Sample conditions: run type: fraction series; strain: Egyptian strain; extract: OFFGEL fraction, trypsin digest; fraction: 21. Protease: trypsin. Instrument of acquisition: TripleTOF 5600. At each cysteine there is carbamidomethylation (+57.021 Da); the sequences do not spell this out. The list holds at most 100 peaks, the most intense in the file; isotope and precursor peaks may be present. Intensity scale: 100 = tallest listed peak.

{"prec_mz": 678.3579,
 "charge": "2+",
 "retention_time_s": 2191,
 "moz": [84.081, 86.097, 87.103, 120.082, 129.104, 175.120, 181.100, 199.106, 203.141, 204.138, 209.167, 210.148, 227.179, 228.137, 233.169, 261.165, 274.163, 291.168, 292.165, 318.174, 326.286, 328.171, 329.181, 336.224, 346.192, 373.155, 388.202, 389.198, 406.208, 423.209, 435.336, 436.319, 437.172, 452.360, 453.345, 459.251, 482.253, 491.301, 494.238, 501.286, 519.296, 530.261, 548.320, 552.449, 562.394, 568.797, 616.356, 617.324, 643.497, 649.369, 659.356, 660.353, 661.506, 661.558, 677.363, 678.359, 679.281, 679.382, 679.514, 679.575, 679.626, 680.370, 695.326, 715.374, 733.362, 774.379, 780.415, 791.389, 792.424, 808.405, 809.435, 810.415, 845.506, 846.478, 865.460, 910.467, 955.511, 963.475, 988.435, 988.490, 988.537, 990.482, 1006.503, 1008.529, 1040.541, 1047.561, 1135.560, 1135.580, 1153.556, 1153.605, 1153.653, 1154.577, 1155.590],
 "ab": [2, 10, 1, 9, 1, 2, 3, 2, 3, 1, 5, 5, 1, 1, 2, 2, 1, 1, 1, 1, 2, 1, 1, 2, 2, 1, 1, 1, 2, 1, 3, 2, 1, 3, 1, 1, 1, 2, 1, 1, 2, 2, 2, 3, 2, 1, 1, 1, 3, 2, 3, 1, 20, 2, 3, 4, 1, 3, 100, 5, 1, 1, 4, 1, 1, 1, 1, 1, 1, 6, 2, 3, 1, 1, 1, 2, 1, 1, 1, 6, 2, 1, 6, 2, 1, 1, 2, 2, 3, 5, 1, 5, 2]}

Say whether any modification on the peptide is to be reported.
No.

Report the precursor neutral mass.
Multiplying (m/z − 1.00728) by 2 gives a neutral mass of 1354.701 Da.

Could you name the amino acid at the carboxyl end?
That is alanine (A).

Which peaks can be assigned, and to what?
y2 +IA = 203.141 | b2 +KY = 292.165 | b3 +N = 406.208 | b4 +I = 519.296 | b7 +SAM = 808.405 | b9 +PT = 1006.503 | b10 +F = 1153.556 | b3-18 = 388.202 | b4-18 = 501.286 | b6-18 = 659.356 | b7-17 = 791.389 | b9-18 = 988.490 | b10-18 = 1135.560 | a4 = 491.301 | precursor^2+ = 678.359 | immonium K-17 = 84.081 | immonium L/I = 86.097 | immonium F = 120.082

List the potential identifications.
1. KYNISAMPTFIA - 0.99

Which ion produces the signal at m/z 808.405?
m/z 808.405 corresponds to b7, i.e. the first 7 residues (KYNISAM), charge 1+.

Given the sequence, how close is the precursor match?
Theoretical m/z = 678.3550, thus error = +4.2 ppm.